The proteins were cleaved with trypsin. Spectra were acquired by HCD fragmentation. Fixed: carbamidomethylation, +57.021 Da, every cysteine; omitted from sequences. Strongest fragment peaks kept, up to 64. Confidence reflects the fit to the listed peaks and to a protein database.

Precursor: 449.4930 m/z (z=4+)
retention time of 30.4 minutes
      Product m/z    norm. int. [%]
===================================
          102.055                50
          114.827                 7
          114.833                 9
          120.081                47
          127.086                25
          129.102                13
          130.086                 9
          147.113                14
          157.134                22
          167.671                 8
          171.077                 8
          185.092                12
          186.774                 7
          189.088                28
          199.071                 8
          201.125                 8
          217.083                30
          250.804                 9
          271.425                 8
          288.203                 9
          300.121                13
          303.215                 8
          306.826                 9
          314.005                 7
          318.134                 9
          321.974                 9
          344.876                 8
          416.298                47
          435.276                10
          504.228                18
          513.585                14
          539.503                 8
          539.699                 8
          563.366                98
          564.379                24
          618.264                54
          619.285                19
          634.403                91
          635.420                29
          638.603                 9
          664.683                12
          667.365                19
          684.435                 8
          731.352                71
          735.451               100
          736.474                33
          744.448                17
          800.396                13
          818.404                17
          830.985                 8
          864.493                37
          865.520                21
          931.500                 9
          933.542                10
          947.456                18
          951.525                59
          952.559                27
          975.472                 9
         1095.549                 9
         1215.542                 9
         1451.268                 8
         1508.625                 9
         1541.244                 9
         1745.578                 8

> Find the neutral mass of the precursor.
The calculation (m/z − 1.00728) × 4 returns 1793.943 Da.

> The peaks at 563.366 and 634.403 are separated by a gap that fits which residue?
The step is 71.037; alanine (A) has residue mass 71.037 and matches it.

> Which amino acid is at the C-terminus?
Residue: lysine (K).

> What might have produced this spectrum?
* IAREM(ox)NLSETAFIRK, probability 99%

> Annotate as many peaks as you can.
immonium E 102.055, immonium F 120.081, y1-H2O 129.102, y1-NH3 130.086, y1 147.113, a2 157.134, int SE-CO 189.088, int SE-H2O 199.071, int LS 201.125, int SE 217.083, y2 303.215, y3 416.298, y4 563.366, y5 634.403, b6 731.352, y6 735.451, y7 864.493, y8 951.525